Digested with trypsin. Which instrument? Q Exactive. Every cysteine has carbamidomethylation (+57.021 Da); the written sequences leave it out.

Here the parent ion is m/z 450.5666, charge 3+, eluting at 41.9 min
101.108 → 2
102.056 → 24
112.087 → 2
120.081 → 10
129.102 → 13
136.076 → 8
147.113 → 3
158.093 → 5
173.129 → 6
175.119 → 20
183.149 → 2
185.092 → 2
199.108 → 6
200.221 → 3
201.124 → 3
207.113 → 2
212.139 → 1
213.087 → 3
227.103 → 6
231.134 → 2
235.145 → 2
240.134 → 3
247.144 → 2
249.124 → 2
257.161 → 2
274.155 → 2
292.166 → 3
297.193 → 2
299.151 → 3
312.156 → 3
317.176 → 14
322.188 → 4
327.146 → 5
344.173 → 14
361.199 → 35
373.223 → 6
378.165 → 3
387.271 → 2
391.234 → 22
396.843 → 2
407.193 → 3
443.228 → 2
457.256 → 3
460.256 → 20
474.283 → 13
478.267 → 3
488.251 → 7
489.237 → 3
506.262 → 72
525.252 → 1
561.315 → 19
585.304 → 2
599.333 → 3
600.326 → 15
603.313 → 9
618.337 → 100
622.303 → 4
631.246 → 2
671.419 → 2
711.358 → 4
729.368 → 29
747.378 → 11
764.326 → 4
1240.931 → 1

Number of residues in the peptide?
Peptide length = 11 residues.

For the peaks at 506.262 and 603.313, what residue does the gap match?
The step is 97.051; proline (P) has residue mass 97.053 and matches it.

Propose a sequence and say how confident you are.
KYVDPEGSLWR
Match confidence: secure, 99%
Runners-up: none found

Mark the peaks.
175.119 y(1) +R, 361.199 y(2) +W, 474.283 y(3) +L, 561.315 y(4) +S, 618.337 y(5) +G, 747.378 y(6) +E, 292.166 b(2) +KY, 391.234 b(3) +V, 506.262 b(4) +D, 603.313 b(5) +P, 158.093 y(1)-NH3, 344.173 y(2)-NH3, 457.256 y(3)-NH3, 600.326 y(5)-H2O, 729.368 y(6)-H2O, 274.155 b(2)-H2O, 373.223 b(3)-H2O, 488.251 b(4)-H2O, 489.237 b(4)-NH3, 585.304 b(5)-H2O, 101.108 a(1), 478.267 a(4), 173.129 SL-CO internal, 185.092 DP-CO internal, 199.108 PE-CO internal, 201.124 SL internal, 213.087 DP internal, 227.103 PE internal, 312.156 VDP internal, 378.165 YVD internal, 102.056 immonium E, 112.087 immonium R-NH3, 136.076 immonium Y

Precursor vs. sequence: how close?
Against the calculated m/z of 450.5665, the error is +0.3 ppm.